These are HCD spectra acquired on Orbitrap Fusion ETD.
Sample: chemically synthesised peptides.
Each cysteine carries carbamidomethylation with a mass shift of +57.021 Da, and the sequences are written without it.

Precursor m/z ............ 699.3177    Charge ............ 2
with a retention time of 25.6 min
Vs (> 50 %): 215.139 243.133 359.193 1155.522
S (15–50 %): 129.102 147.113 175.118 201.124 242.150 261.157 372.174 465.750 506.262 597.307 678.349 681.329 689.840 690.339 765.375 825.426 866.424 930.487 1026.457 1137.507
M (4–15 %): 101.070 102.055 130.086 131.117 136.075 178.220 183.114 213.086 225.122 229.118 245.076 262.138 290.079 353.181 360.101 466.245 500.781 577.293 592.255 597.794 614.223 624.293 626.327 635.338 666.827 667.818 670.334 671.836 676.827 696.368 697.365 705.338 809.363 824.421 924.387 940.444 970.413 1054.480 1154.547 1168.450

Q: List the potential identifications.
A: LEECTSTAFPDK
ID confidence: very high

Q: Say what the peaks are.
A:
102.055: immonium E
129.102: y1-H2O
130.086: y1-NH3
147.113: y1
213.086: int(PD)
215.139: a2
225.122: b2-H2O
243.133: b2
262.138: y2
290.079: int(EC)
359.193: y3
372.174: b3
506.262: y4
577.293: y5
678.349: y6
765.375: y7
866.424: y8
1026.457: y9
1137.507: y10-H2O

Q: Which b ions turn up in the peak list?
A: b2 and b3.

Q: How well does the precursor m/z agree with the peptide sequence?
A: The computed m/z is 699.3163; the error is therefore +2.0 ppm.

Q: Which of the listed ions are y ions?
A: y1, y2, y3, y4, y5, y6, y7, y8 and y9.

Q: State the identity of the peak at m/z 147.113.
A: The peak at m/z 147.113 belongs to y1, i.e. the last residue (K), charge 1+.